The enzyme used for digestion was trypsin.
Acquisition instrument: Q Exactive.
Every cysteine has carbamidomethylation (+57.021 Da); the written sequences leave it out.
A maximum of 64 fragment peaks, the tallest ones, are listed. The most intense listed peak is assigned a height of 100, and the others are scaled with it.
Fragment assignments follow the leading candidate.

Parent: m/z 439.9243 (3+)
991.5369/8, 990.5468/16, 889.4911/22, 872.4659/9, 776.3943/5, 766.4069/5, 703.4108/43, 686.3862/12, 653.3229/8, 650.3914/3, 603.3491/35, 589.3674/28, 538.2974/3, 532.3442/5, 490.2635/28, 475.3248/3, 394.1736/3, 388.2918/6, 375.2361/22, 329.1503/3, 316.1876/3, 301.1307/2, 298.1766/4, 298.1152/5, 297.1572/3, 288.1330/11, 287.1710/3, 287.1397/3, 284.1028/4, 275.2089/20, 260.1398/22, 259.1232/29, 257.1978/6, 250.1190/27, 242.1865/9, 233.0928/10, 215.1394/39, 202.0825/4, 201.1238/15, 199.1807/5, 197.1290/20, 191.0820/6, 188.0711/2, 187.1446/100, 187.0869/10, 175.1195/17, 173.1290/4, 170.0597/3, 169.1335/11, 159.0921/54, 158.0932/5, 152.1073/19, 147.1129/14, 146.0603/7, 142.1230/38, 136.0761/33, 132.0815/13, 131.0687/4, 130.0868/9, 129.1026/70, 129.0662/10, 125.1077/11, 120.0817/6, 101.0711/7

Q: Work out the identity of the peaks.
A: 129.10 = y1-H2O, 130.09 = y1-NH3, 147.11 = y1, 159.09 = imm W, 173.13 = int. SL-CO, 187.14 = a2, 197.13 = b2-H2O, 201.12 = int. SL, 202.08 = int. GGS, 215.14 = b2, 242.19 = int. LK, 257.20 = y2-H2O, 260.14 = int. TW-CO, 275.21 = y2, 288.13 = int. TW, 298.18 = int. TLT-H2O, 301.13 = int. WN, 316.19 = int. TLT, 388.29 = y3, 475.32 = y4, 532.34 = y5, 589.37 = y6, 686.39 = y7-NH3, 703.41 = y7, 872.47 = y8-NH3, 889.49 = y8, 990.55 = y9

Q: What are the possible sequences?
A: LTLTWNGGSLKK
Match probability: 0.99
Probable second peptide in the scan: NYLDSLR/2 at m/z 440.73, with 175.12 = y1, 375.24 = y3, 490.26 = y4, 603.35 = y5, 766.41 = y6